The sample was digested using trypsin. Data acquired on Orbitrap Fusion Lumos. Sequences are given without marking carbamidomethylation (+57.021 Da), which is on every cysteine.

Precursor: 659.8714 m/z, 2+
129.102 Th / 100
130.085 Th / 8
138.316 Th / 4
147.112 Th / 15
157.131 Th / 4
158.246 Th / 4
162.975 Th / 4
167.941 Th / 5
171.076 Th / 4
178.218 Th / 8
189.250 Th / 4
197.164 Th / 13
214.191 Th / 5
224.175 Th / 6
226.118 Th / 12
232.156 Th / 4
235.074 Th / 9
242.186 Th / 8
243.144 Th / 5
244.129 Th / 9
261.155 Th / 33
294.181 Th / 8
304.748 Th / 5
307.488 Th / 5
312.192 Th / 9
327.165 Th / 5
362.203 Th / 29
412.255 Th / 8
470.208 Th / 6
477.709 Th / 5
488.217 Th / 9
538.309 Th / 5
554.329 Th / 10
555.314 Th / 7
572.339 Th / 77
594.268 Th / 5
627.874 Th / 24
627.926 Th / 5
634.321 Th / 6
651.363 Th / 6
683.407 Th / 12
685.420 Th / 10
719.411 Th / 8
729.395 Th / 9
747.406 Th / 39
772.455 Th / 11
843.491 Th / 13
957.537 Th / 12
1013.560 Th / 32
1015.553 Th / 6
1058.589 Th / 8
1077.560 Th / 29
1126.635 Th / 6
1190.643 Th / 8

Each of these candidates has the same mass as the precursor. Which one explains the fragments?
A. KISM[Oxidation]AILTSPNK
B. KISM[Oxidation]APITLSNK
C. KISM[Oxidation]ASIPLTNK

Option C, KISM[Oxidation]ASIPLTNK.

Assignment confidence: 99%
Labelled peaks: {"y1-H2O": 129.102, "y1-NH3": 130.085, "y1": 147.112, "a2": 214.191, "b2-H2O": 224.175, "int. SM[Oxidation]": 235.074, "b2": 242.186, "y2-H2O": 243.144, "y2-NH3": 244.129, "y2": 261.155, "b3-NH3": 312.192, "y3": 362.203, "b4-CH4SO": 412.255, "y5-H2O": 554.329, "y5-NH3": 555.314, "y5": 572.339, "prec-CH4SO++": 627.874, "b6": 634.321, "prec-NH3++": 651.363, "b7-CH4SO": 683.407, "y6": 685.420, "a7": 719.411, "b7-H2O": 729.395, "b7": 747.406, "y7": 772.455, "y8": 843.491, "b9": 957.537, "y10-CH4SO": 1013.560, "b10": 1058.589, "y10": 1077.560, "y11": 1190.643}